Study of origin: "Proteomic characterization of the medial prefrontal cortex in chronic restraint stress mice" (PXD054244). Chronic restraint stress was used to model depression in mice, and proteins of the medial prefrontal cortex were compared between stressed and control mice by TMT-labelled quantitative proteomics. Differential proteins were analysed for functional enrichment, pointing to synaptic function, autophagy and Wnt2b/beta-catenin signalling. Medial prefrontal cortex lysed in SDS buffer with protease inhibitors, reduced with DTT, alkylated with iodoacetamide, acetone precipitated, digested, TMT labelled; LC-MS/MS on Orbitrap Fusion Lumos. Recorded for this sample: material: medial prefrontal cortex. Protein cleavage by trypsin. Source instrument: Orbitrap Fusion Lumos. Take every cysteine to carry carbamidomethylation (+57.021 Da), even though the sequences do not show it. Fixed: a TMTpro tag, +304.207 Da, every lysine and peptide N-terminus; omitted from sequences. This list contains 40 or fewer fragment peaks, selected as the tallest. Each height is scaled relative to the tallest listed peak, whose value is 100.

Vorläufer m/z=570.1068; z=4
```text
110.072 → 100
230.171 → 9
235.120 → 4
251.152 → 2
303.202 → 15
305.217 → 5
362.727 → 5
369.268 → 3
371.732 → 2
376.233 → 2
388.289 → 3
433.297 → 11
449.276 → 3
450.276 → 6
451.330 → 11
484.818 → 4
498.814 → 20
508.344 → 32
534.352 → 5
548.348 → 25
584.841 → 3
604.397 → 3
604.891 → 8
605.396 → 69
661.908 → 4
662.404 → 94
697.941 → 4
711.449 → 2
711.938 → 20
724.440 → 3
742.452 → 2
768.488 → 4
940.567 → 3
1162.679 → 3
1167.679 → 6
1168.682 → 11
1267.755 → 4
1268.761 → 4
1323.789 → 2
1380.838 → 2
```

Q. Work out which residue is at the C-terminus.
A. Lysine, K.

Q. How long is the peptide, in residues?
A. 12 residues.

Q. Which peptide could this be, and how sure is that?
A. KQMVIDVLHPGK
Assignment confidence: 99%

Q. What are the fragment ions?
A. [(110.072, "imm(H)"), (235.120, "int HP"), (251.152, "int LH"), (303.202, "y3^2"), (305.217, "whole tag"), (369.268, "b1^2"), (371.732, "y4^2"), (433.297, "b2^2"), (498.814, "b3^2"), (508.344, "y2"), (548.348, "b4^2"), (604.891, "b5^2"), (605.396, "y3"), (662.404, "b6^2"), (711.938, "b7^2"), (742.452, "y4"), (768.488, "b8^2"), (1323.789, "b6")]

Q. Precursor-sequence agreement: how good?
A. With a calculated m/z of 570.1038, the error comes to +5.3 ppm.